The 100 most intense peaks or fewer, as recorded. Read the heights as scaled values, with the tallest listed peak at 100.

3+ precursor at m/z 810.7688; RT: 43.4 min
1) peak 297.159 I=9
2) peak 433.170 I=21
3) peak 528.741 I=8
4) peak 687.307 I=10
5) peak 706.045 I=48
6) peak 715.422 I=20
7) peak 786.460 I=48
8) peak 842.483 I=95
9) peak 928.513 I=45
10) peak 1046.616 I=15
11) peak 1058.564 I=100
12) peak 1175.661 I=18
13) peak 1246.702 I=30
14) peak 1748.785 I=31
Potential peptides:
1) ISNPYGDPNILAEFIAGQLKNR, probability 0.90
PTMs: none; Mass error: +5.9 ppm; Explained intensity: 86%; Organism: Arabidopsis thaliana; Order not shown by the fragments: I1-N3, P4-Y5, G6-D7, P8-L11, F14-I15, G17-R22
Ion assignments:
* 297.159 = b3-H2O
* 706.045 = y19+++
* 715.422 = y6
* 786.460 = y7
* 842.483 = y15++
* 928.513 = y17++
* 1046.616 = y9
* 1058.564 = y19++
* 1175.661 = y10
* 1246.702 = y11

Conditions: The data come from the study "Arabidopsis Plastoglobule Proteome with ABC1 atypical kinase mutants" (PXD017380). The biological material was derived from Arabidopsis thaliana. Conditions of this sample: strain: Col-0; time: 2.5 weeks growth; medium: soil, 16 hour photoperiod. Enzymatic digestion was performed using trypsin. The data come from Q Exactive.